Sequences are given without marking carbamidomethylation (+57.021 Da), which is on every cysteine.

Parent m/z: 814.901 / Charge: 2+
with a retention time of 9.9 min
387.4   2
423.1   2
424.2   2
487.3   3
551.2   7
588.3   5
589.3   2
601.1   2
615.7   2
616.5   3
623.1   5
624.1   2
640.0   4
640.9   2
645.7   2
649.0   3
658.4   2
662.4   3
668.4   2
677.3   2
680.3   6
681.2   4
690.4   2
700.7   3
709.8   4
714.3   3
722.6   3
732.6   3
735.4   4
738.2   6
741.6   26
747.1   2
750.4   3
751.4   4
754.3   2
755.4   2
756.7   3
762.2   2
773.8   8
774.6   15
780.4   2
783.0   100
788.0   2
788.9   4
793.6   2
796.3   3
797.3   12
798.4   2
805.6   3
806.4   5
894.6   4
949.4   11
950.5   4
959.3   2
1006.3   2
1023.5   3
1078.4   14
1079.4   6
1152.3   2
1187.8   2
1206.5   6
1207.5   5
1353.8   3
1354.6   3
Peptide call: GKYKEETIEKM[Oxidation]QE
Confidence: 99%
Mods: oxidation on M11
Formula: C69H113N17O26S
Matched intensity: 28%
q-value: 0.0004
From protein: Large ribosomal subunit protein uL24 (RPL26, P61254)
Position in protein: 133-145
Protein's organism: Homo sapiens
Measured neutral mass: 1627.787 Da
Interpreted peaks:
y4	551.2
b5-H2O	588.3
y5	680.3
b6	735.4
b12++	741.6
b8	949.4
b8 isotope	950.5
y8	1023.5
b9	1078.4
b9 isotope	1079.4
b10	1206.5
b10 isotope	1207.5
b11	1353.8

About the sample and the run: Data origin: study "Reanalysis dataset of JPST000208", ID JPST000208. Sample from Homo sapiens. Enzymatic digestion was performed using trypsin. The spectra were recorded on LTQ Orbitrap Velos. MS2 resolution: low (0.5 m/z tolerance).